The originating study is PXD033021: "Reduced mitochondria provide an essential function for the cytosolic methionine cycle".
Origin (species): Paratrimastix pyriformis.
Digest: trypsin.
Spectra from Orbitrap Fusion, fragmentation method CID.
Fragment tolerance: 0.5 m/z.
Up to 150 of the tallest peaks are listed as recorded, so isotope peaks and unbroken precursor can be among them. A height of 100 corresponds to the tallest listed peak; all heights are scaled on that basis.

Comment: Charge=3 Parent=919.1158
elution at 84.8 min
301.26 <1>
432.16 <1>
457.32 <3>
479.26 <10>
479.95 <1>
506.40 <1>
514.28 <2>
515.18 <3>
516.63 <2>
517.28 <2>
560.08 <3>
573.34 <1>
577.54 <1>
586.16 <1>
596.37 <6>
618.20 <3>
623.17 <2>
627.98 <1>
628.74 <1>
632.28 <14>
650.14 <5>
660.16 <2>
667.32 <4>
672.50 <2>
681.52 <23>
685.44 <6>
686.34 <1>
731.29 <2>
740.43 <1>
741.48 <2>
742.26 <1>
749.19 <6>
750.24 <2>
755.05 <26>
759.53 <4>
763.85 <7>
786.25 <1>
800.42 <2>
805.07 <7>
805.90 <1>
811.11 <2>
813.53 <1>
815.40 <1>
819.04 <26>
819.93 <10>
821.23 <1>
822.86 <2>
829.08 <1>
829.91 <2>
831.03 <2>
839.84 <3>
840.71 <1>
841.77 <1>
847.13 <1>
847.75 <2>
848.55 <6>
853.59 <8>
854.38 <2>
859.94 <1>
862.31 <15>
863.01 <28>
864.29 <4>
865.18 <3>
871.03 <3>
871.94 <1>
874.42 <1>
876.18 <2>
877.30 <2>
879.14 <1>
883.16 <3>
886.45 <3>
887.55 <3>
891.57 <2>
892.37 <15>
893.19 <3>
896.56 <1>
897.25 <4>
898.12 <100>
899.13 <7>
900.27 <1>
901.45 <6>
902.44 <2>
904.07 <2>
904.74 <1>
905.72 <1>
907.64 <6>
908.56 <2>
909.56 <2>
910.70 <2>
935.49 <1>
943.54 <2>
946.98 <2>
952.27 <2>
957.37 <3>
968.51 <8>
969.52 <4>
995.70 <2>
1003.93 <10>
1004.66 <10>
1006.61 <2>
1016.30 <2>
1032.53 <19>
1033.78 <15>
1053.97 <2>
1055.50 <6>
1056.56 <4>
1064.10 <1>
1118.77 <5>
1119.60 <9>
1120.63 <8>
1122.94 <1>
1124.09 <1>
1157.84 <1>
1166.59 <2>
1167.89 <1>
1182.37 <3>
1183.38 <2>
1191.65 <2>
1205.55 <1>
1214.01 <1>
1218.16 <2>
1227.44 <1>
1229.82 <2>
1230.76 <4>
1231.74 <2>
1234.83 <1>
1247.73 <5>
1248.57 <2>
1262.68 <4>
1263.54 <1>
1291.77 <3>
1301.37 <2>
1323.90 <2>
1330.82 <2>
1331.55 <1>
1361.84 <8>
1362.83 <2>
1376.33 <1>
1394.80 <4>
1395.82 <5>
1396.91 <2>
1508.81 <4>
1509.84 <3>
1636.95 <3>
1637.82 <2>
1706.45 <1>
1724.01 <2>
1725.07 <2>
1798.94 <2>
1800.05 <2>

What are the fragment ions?
ion	m/z
b12++	755.05
b13++	819.04
b11++ or b4-NH3	681.52
y9	1032.53
b14++	862.31
y5-H2O or b10++	632.28
b7++	479.26
b17++	1003.93
y10	1119.60
b14-H2O++	853.59
y10 M+1	1120.63
b11	1361.84
b9++	596.37
y11	1247.73
b12	1508.81
b10	1262.68
y12	1394.80
b20++	1182.37
b12 M+1	1509.84
b13	1636.95
b11 M+1	1362.83
b14	1724.01
y11 M+1	1248.57
b14 M+1	1725.07
b13 M+1	1637.82
b10 M+1	1263.54

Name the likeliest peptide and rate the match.
#1 [+229.1629]-TNRPSGDAYAVFQSPADVEQAM[+15.9949]R: 99%